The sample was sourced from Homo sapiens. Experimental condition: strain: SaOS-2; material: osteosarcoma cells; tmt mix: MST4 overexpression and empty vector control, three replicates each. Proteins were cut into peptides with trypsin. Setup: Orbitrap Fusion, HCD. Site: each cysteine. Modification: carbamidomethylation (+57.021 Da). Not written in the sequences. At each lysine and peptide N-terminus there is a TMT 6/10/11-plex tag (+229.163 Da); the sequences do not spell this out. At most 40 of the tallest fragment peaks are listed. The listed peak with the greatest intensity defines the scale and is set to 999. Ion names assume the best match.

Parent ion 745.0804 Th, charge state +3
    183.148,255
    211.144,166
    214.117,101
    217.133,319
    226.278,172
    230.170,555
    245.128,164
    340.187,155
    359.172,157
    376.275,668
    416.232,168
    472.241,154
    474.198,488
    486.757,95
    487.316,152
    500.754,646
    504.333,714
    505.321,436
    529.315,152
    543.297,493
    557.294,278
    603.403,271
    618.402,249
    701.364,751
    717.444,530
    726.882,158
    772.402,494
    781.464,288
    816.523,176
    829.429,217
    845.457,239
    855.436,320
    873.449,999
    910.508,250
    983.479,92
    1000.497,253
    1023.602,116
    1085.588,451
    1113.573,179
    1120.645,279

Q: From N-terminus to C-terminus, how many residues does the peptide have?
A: 15 amino acid residues.

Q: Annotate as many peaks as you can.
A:
mz,ion
376.275,y1
505.321,y2
618.402,y3
781.464,y4
910.508,y5
1023.602,y6
1120.645,y7
472.241,b6(2+)
1000.497,b7
500.754,b7(2+)
1113.573,b8
557.294,b8(2+)
726.882,b11(2+)
983.479,b7-17
1085.588,a8
340.187,PLE internal
230.170,cleaved tag

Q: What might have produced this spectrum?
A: GRNEEQGIPLEYLEK [0.99]

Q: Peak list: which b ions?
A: b6, b7, b8 and b11.